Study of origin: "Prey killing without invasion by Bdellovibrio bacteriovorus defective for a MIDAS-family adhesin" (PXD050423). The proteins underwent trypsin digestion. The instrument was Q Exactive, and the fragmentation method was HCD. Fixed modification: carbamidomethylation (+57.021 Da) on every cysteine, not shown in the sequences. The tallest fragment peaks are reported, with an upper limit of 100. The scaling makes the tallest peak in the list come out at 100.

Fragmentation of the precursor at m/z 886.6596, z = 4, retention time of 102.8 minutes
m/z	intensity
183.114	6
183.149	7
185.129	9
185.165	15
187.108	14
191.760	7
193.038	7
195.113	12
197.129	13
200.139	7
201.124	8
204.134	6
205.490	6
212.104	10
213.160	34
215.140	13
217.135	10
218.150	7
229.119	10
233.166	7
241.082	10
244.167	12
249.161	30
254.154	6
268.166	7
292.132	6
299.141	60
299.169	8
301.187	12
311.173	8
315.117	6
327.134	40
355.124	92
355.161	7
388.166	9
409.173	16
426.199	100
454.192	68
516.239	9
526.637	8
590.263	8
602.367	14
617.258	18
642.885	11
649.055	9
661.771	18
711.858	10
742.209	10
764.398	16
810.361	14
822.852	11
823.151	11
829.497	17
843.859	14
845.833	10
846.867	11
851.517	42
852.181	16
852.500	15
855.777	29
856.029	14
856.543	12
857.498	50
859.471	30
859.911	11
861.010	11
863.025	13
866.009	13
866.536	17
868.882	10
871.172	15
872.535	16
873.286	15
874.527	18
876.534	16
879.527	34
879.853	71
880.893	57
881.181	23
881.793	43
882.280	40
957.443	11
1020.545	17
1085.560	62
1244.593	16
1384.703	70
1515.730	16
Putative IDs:
1) [Gln->pyro-Glu]-QENVYYYITTLNENYHMPAMPEGAEEGIRK [strong]
PTMs: cyclisation to pyroglutamate on the N-terminus
Calculated mass: 3542.6123 Da
Bonds covered: 10 of 29
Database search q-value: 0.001
Order not fixed by the main ion series: Q1-E2, Y6-I8, T9-H16, P18-M20, P21-E22, G23-E25, E26-K30
Labelled peaks:
426.199,a4
355.124,b3
1384.703,y13
454.192,b4
1085.560,y10
327.134,a3
859.471,y8
617.258,b5
1515.730,y14
1244.593,y22^2
602.367,y5
241.082,b2
355.161,int. PEGA
200.139,y3-NH3^2